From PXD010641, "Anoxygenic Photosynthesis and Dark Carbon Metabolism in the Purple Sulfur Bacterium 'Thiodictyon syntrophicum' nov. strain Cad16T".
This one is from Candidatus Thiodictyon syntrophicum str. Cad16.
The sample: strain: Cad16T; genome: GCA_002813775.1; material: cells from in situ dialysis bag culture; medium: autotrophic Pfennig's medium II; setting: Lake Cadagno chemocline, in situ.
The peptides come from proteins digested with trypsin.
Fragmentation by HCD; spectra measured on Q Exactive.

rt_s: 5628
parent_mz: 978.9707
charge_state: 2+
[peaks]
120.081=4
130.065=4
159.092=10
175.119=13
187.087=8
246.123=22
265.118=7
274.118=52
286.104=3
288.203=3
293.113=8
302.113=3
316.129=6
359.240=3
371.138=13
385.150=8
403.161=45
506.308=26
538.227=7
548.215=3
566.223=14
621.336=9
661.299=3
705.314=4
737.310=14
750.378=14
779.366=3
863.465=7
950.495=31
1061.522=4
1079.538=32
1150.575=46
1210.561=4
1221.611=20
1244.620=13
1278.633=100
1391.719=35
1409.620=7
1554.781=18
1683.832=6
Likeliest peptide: SWEYLGAAESIEDFALR
P(correct): 99%
PTMs: none
Theoretical neutral mass: 1955.9265 Da
Error: +0.2 ppm
Cleavages seen: 15 of 16
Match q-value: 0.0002
Measured neutral mass: 1955.927 Da
Order not fixed by the main ion series: S1-W2
Ions assigned:
- imm. F, 120.081
- imm. W, 159.092
- y1, 175.119
- a2, 246.123
- internal-EY-CO, 265.118
- b2, 274.118
- y2, 288.203
- internal-EY, 293.113
- internal-WE, 316.129
- y3, 359.240
- b3-H2O, 385.150
- b3, 403.161
- y4, 506.308
- a4, 538.227
- b4-H2O, 548.215
- b4, 566.223
- y5, 621.336
- b5-H2O, 661.299
- y6, 750.378
- y7, 863.465
- y8, 950.495
- y9-H2O, 1061.522
- y9, 1079.538
- y10, 1150.575
- y11, 1221.611
- y12, 1278.633
- y13, 1391.719
- y14, 1554.781
- y15, 1683.832